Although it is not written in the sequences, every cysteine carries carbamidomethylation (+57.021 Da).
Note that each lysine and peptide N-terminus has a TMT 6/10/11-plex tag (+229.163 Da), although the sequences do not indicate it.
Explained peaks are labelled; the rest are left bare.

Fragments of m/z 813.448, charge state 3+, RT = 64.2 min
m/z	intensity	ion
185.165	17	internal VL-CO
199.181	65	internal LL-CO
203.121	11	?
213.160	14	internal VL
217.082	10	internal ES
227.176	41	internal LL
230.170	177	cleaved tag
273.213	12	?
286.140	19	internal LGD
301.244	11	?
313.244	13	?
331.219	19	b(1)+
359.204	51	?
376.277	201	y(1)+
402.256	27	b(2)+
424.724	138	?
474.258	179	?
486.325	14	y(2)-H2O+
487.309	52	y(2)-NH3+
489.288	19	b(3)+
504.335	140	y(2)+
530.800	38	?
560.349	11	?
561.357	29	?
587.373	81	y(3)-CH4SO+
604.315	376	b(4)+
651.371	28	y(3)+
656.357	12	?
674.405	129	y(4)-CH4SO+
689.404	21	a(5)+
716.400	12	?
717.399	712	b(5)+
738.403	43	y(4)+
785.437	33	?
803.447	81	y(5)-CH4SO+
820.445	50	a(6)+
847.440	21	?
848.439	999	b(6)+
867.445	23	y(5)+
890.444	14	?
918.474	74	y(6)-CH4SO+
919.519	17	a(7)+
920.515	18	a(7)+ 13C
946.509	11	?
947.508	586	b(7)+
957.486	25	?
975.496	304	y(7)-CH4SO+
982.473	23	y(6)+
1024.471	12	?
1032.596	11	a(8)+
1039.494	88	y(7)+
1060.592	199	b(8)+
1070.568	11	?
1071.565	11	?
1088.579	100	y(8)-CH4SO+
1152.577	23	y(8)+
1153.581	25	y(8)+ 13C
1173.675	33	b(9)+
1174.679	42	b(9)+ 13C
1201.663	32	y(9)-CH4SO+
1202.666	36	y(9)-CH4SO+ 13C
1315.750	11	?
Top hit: TASDLMVLLLLGDESM(ox)QK (firm)
PTMs: oxidation on M16
Monoisotopic mass: 2437.3214 Da
Share of listed intensity explained: 88%
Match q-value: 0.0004
Protein match: Rap1 GTPase-GDP dissociation stimulator 1 (Rap1gds1, A0A0G2K1D2)
Protein positions: 291-308
Protein's organism: Rattus norvegicus
Observed mass: 2437.322 Da
Residues whose order the peaks leave open: none

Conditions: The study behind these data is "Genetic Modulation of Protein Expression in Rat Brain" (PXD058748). This sample is of Rattus norvegicus origin. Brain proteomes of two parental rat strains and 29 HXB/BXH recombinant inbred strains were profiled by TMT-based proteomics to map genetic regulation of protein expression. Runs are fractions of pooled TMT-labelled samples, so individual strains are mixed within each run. Experimental condition: material: whole brain. enzyme=trypsin. MS instrument: Orbitrap Fusion | fragmentation: HCD.